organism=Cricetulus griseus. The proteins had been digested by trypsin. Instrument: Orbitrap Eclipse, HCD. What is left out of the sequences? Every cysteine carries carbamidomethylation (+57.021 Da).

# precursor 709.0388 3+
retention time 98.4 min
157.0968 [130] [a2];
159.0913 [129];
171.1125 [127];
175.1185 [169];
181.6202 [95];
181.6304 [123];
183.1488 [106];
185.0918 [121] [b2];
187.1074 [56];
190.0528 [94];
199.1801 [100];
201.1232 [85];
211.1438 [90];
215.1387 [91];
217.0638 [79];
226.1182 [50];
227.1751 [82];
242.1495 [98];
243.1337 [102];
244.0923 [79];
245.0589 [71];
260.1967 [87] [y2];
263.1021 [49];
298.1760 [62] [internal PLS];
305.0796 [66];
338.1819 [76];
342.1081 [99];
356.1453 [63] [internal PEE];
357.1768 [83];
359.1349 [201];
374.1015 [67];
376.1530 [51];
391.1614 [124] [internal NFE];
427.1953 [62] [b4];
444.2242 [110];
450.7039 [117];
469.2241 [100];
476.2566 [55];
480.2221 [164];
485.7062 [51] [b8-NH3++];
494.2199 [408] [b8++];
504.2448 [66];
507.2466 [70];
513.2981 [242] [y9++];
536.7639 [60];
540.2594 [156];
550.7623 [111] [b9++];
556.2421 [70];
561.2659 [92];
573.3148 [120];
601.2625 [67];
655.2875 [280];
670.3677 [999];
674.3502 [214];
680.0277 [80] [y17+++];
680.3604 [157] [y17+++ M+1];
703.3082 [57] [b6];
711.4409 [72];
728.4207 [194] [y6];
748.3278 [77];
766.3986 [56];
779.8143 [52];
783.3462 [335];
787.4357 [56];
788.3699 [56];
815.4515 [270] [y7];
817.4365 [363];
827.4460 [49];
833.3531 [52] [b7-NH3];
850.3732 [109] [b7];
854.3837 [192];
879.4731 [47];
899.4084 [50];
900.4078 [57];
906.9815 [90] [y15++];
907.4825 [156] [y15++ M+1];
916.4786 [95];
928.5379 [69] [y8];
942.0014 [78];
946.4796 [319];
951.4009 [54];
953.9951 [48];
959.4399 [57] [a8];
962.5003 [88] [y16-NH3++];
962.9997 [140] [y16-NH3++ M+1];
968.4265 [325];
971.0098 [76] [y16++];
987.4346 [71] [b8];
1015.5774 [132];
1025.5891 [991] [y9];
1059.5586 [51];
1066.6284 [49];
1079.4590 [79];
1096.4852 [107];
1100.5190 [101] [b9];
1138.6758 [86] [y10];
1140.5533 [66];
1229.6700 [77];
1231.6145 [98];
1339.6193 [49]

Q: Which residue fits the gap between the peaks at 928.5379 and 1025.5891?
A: Observed difference: 97.0512. Matching residue: proline (P). Residue mass: 97.0528.

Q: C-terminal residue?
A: Lysine (K).

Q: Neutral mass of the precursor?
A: Multiplying (m/z − 1.00728) by 3 gives a neutral mass of 2124.095 Da.

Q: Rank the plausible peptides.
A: {"SPQNFEFHLPLSPEELLK": "99%"}
Probably mixed in: AVFDQIIELQNAQDAMYR (3+, m/z 709.02): b2 171.11, y1 175.12, y2 338.18, y3 469.22, y4 540.26, b5 561.27, y5 655.29, b6 674.35, y6 783.35, b7 787.44, y7 854.38, b8 916.48, y8 968.43, y9 1096.49